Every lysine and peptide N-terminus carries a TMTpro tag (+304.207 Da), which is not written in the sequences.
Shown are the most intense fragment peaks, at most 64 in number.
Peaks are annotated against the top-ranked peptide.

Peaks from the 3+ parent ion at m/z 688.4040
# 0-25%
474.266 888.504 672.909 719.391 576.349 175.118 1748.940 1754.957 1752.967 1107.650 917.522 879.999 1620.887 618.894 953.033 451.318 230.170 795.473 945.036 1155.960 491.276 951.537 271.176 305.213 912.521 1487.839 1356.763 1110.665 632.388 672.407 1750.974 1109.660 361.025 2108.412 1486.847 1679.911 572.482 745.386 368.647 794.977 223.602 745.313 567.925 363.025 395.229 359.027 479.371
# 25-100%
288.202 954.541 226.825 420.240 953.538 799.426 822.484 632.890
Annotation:
- y1, 175.118
- y2-NH3, 271.176
- y2, 288.202
- cleaved tag, 305.213
- b1, 420.240
- y4, 474.266
- b2, 491.276
- b5^2, 576.349
- b6^2, 632.890
- b7-H2O^2, 672.407
- y9^2, 672.909
- b4, 719.391
- b9^2, 795.473
- y7, 799.426
- y12^2, 822.484
- b11^2, 888.504
- y8, 912.521
- b12^2, 945.036
Top candidate: N(+0.98)ALDKIPLDADLR 99%
Chemical formula: C79[13C]14H157N19[15N]4O28
Precursor mass error: -0.9 ppm
Share of listed intensity explained: 54%

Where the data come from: Enzyme: trypsin. Acquisition was done on Orbitrap Fusion Lumos.